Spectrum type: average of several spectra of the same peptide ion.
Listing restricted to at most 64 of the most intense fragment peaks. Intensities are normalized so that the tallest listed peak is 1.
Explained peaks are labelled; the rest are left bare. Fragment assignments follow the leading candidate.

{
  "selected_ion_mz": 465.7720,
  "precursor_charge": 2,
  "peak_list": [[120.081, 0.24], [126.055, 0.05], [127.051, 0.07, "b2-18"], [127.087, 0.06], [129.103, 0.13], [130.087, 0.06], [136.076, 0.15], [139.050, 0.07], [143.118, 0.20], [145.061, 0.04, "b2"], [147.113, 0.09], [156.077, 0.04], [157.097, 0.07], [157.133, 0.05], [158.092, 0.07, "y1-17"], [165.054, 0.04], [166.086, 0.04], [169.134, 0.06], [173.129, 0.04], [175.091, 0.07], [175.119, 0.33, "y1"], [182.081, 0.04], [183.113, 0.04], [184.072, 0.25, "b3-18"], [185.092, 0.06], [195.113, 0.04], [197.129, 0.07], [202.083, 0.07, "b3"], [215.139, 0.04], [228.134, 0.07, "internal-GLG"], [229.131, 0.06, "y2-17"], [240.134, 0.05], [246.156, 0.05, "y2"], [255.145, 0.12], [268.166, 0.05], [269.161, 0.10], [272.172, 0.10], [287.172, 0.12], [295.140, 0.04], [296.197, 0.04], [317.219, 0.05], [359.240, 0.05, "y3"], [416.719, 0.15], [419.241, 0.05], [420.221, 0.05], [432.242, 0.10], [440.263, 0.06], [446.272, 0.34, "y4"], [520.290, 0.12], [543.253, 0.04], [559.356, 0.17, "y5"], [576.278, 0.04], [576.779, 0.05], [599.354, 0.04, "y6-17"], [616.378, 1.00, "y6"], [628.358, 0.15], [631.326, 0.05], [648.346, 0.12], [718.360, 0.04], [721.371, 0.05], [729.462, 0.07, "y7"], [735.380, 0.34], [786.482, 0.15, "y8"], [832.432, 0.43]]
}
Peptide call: GSGLGLSIAR
Estimated confidence: 99%
Modifications: none
Formula: C39H71N13O13
Theoretical neutral mass: 929.5294 Da
Explained intensity: 40%
Protein match: Sensor histidine kinase GlrK (glrK, P52101)
Residues the ladder does not order: G1-S2

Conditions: Sample from Escherichia coli. Fragmentation was done with HCD.